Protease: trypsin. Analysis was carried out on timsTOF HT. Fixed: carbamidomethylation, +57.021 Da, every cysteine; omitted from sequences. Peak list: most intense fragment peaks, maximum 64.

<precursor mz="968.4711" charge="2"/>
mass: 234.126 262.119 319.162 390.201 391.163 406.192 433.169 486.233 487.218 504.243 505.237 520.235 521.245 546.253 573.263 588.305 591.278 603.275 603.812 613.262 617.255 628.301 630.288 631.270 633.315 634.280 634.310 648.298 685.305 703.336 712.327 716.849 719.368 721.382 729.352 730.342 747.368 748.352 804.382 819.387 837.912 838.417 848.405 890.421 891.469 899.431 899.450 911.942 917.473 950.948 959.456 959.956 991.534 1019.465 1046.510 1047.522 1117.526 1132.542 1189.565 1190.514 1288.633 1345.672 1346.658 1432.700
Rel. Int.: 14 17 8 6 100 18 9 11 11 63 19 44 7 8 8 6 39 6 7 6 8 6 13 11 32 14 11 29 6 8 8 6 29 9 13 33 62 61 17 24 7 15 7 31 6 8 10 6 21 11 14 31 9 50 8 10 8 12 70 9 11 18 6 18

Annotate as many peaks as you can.
391.163 → b(3)
1189.565 → y(12)
504.243 → b(4)
747.368 → b(7)
748.352 → y(7)
1019.465 → y(10)
520.235 → y(5)
591.278 → b(5)
730.342 → b(7)-NH3
633.315 → y(6)
959.956 → p-NH3++
890.421 → y(9)
648.298 → b(6)
719.368 → a(7)
819.387 → y(8)
917.473 → b(9)
406.192 → y(4)
1432.700 → y(15)
1345.672 → y(14)
804.382 → b(8)
262.119 → b(2)
959.456 → p-H2O++
234.126 → a(2)
630.288 → b(6)-H2O
729.352 → b(7)-H2O
1132.542 → y(11)
1288.633 → y(13)
486.233 → b(4)-H2O
487.218 → b(4)-NH3
631.270 → b(6)-NH3
899.450 → b(9)-H2O
1047.522 → b(10) 13C
573.263 → b(5)-H2O
1046.510 → b(10)
319.162 → y(3)
837.912 → y(17)++
716.849 → y(15)++
390.201 → internal FEL

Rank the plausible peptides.
NFELSGVGLEAADLNSDGK
Confidence in the match: confident